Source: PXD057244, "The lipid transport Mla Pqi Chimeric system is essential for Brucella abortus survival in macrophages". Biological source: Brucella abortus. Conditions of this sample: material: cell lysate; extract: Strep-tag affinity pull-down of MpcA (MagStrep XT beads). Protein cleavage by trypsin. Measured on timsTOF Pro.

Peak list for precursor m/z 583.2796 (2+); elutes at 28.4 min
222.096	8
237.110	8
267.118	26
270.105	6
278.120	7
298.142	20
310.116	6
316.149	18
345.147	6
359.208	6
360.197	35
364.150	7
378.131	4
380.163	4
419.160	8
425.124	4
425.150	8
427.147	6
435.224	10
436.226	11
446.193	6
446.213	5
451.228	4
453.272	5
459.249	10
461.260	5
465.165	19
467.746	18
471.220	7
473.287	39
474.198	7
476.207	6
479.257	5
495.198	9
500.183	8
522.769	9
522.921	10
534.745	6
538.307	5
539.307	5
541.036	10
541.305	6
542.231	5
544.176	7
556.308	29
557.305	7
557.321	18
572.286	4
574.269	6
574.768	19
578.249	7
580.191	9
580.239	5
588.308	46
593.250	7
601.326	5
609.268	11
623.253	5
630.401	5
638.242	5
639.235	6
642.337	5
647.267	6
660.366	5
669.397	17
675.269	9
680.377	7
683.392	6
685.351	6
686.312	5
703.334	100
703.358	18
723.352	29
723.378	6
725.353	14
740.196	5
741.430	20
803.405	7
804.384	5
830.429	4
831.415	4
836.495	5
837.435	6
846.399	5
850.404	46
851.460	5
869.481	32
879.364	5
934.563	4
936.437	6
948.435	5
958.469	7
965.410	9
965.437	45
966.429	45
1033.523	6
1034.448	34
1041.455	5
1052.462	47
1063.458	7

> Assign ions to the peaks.
360.20	y3 +ANR
473.29	y4 +L
588.31	y5 +D
703.33	y6 +D
850.40	y7 +F
965.44	y8 +D
1052.46	y9 +S
316.15	b3 +LSD
578.25	b5 +FD
686.31	y6-NH3
1034.45	y9-H2O
298.14	b3-H2O
675.27	b6-H2O
574.27	precursor-H2O 2+
574.77	precursor-NH3 2+
378.13	int DFD

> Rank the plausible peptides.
{"LSDFDDLANR": "99%"}